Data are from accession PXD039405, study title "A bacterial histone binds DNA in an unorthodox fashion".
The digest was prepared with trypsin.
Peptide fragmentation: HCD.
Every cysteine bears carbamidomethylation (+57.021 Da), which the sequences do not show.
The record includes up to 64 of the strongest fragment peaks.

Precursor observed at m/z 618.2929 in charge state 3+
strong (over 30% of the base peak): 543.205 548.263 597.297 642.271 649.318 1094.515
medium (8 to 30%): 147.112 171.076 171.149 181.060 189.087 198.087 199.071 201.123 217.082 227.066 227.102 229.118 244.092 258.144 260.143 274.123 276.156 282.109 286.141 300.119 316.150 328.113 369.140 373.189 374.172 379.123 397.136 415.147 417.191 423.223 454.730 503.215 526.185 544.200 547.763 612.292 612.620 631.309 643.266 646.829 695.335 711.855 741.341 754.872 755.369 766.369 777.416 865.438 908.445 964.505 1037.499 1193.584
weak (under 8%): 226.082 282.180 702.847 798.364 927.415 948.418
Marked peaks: 147.112 -> y1, 276.156 -> y2, 423.223 -> y3, 649.318 -> y5, 777.416 -> y6, 908.445 -> y7, 454.730 -> y7^2, 1037.499 -> y8, 1094.515 -> y9, 547.763 -> y9^2, 1193.584 -> y10, 597.297 -> y10^2, 646.829 -> y11^2, 754.872 -> y13^2, 244.092 -> b2, 258.144 -> y2-H2O, 631.309 -> y5-H2O, 702.847 -> y12-NH3^2, 226.082 -> b2-H2O, 227.066 -> b2-NH3, 328.113 -> b3-NH3, 415.147 -> b4-NH3, 543.205 -> b5-H2O, 642.271 -> b6-H2O, 741.341 -> b7-H2O, 798.364 -> b8-H2O, 927.415 -> b9-H2O, 612.292 -> precursor-H2O^3, 612.620 -> precursor-NH3^3, 171.076 -> TS-H2O internal, 189.087 -> TS internal, 199.071 -> DT-H2O internal, 201.123 -> EV-CO internal, 217.082 -> DT internal, 227.102 -> PE internal, 229.118 -> EV internal, 260.143 -> MK internal, 286.141 -> VGE internal, 316.150 -> SEV internal, 374.172 -> PEF internal, 503.215 -> PEFE internal, 548.263 -> y9^2 iso1, 755.369 -> y13^2 iso1
Proposed peptide: QDTSEVVGEMKPEFEK
Confidence: 0.99
Molecular formula: C79H125N19O30S
Precursor error: +0.4 ppm
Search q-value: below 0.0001
From protein: ATP-dependent zinc metalloprotease FtsH 1 (ftsH1, Q6MLS7)
Measured neutral mass: 1851.857 Da